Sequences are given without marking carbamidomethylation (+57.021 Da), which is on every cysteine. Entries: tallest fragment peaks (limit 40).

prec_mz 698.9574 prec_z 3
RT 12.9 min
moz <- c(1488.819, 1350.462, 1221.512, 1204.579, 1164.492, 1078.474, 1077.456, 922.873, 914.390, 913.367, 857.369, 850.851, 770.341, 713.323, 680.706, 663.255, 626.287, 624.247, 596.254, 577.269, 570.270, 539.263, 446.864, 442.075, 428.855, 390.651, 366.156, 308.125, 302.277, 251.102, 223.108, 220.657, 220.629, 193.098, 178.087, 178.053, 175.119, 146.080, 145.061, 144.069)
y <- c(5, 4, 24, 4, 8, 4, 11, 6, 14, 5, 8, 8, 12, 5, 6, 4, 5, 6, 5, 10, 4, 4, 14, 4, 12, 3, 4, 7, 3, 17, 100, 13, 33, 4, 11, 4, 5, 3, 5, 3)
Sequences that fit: {"SYGSGGGGGGHGSYGSGSSSGGYR": 0.99}
Molecular formula: C84H119N29O35
Calculated monoisotopic mass: 2093.8423 Da
Precursor mass error: +3.8 ppm
Backbone bonds with an ion: 13 of 23
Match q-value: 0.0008
Precursor neutral mass: 2093.850 Da
Cleavage: one end was not made by the enzyme
Order not shown by the fragments: S1-Y2, G5-H11, S20-Y23
Interpreted peaks: {"y1": 175.119, "y5": 539.263, "y6": 626.287, "y7": 713.323, "y8": 770.341, "y9": 857.369, "y10": 914.390, "y11": 1077.456, "y12": 1164.492, "y13": 1221.512, "y20^2": 850.851, "y22^2": 922.873, "b2": 251.102, "b3": 308.125, "b16^2": 663.255, "b12-18": 913.367, "a2": 223.108, "internal GS": 145.061}

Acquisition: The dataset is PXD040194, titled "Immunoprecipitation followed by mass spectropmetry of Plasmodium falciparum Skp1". The sample was taken from Plasmodium falciparum 3D7. The protease used was trypsin. Fragmentation was carried out by HCD, with Q Exactive HF as the instrument.